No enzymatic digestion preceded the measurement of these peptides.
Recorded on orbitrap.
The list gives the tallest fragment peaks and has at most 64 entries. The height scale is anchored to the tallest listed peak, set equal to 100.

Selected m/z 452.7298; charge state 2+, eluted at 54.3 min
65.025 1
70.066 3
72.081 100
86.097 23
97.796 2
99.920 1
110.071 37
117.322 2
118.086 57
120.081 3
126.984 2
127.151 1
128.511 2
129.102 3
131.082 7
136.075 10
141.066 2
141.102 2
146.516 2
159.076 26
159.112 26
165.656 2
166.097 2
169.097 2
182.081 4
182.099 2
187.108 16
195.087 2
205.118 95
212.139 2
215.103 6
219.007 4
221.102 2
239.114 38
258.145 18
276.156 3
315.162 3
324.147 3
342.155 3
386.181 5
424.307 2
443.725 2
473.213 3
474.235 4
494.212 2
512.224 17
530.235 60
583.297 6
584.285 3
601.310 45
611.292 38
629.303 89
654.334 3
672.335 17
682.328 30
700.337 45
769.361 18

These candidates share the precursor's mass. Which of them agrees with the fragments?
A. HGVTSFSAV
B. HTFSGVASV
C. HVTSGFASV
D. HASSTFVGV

The answer is B, HTFSGVASV.

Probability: 99%
Peak assignments:
118.086 → y1
205.118 → y2
276.156 → y3
239.114 → b2
386.181 → b3
473.213 → b4
530.235 → b5
629.303 → b6
700.337 → b7
187.108 → y2-H2O
258.145 → y3-H2O
221.102 → b2-H2O
512.224 → b5-H2O
611.292 → b6-H2O
682.328 → b7-H2O
769.361 → b8-H2O
601.310 → a6
443.725 → parent-H2O++
131.082 → internal AS-CO
141.066 → internal AS-H2O
159.076 → internal AS
72.081 → V immonium
110.071 → H immonium
120.081 → F immonium